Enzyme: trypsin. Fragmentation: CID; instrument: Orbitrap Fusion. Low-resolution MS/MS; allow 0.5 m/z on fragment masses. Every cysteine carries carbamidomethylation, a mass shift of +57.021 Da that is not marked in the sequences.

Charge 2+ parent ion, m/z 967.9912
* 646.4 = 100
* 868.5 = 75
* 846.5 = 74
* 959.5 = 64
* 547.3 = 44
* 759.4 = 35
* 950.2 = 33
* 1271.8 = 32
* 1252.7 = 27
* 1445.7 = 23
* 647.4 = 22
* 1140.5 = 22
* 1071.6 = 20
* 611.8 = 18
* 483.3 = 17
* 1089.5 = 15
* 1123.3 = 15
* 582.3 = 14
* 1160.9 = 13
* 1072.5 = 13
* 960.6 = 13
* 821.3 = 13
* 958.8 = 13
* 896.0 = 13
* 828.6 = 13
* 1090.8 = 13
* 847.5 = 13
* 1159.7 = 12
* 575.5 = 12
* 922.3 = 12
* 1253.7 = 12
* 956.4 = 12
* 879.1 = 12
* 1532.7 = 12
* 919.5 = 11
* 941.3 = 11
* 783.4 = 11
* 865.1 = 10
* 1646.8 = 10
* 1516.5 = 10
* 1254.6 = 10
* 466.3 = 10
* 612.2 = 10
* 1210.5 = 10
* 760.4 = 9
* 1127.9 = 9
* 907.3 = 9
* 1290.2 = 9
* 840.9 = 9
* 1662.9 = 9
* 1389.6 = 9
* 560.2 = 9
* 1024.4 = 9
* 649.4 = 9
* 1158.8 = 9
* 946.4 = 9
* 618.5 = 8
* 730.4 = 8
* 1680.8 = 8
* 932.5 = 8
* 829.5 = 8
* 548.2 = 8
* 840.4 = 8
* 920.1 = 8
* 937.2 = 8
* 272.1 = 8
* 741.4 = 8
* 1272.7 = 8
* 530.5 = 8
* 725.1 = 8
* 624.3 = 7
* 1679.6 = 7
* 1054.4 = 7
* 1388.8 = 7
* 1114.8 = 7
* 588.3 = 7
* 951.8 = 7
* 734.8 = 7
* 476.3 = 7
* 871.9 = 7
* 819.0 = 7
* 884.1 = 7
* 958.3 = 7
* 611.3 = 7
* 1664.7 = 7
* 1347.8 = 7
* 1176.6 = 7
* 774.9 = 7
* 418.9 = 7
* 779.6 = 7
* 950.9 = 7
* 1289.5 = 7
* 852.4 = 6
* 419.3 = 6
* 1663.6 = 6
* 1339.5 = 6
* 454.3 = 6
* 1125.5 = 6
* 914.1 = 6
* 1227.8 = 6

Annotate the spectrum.
| m/z | ion |
|---|---|
| 419.3 | y3 |
| 646.4 | y5 |
| 759.4 | y6 |
| 846.5 | y7 |
| 1159.7 | y10 |
| 1445.7 | y13 |
| 1532.7 | y14 |
| 1089.5 | b11 |
| 1176.6 | b12 |
| 1289.5 | b13 |
| 741.4 | y6-H2O |
| 1071.6 | b11-H2O |
| 1646.8 | b16-NH3 |
| 547.3 | y4 or b6 |
| 958.8 | p-H2O^2+ |
| 647.4 | y5 13C |
| 760.4 | y6 13C |
| 847.5 | y7 13C |

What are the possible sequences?
TSTLSGNDSLLSIVQM[Oxidation]PR (prob. 99%)

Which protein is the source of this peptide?
phosphoribosylaminoimidazole carboxylase (AB1Y20_005182, A0AB34J549), residues 490 to 507.

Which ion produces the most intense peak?
That's y5 at m/z 646.4, in other words the last 5 residues (VQMPR), charge 1+.

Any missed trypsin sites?
No, none.